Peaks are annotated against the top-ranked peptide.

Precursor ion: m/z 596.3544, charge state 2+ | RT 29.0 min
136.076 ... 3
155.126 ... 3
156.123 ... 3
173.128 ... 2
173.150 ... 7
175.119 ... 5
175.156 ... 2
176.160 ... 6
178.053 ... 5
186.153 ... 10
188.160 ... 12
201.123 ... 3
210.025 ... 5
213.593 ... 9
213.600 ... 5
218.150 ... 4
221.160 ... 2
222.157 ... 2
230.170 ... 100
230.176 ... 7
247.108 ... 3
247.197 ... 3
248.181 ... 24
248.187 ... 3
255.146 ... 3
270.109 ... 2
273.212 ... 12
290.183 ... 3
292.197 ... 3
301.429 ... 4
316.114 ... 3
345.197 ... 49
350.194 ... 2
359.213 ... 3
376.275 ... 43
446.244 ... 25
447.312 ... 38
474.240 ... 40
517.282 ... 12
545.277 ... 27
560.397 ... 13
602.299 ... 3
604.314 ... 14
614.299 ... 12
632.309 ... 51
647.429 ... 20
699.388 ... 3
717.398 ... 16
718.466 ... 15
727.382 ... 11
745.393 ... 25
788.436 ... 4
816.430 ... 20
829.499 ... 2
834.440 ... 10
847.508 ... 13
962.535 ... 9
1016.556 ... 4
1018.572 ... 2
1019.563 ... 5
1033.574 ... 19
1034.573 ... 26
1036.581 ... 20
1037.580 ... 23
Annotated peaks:
| m/z | ion |
|---|---|
| 376.275 | y1 +K[TMT6plex] |
| 447.312 | y2 +A |
| 560.397 | y3 +L |
| 647.429 | y4 +S |
| 718.466 | y5 +A |
| 847.508 | y6 +E |
| 345.197 | b1 +[TMT6plex]-D |
| 474.240 | b2 +E |
| 545.277 | b3 +A |
| 632.309 | b4 +S |
| 745.393 | b5 +L |
| 816.430 | b6 +A |
| 829.499 | y6-H2O |
| 614.299 | b4-H2O |
| 727.382 | b5-H2O |
| 446.244 | a2 |
| 517.282 | a3 |
| 604.314 | a4 |
| 717.398 | a5 |
| 788.436 | a6 |
| 173.128 | int. SL-CO |
| 201.123 | int. SL |
| 230.170 | whole tag |
Likeliest peptide: [TMT6plex]-DEASLAK[TMT6plex]
Posterior probability: 0.99
Molecular formula: C46[13C]8H92N10[15N]2O17
Monoisotopic mass: 1190.6912 Da
Bond coverage: 6 of 6
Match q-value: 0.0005
Source protein: Unconventional myosin-XVIIIa (Myo18a, Q9JMH9)
Residues: 1529-1535
Protein's organism: Mus musculus

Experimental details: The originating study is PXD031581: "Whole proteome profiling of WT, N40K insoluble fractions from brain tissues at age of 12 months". The sample originates from Mus musculus. Experimental condition: run type: fraction series; material: hippocampus; time: 12 months of age; extract: RIPA-insoluble fraction (8 M urea, 2% SDS); tmt mix: wild type and N40K transgenic; fraction: 29. Cleaved with trypsin. Fragmentation was carried out by HCD, with Q Exactive HF as the instrument.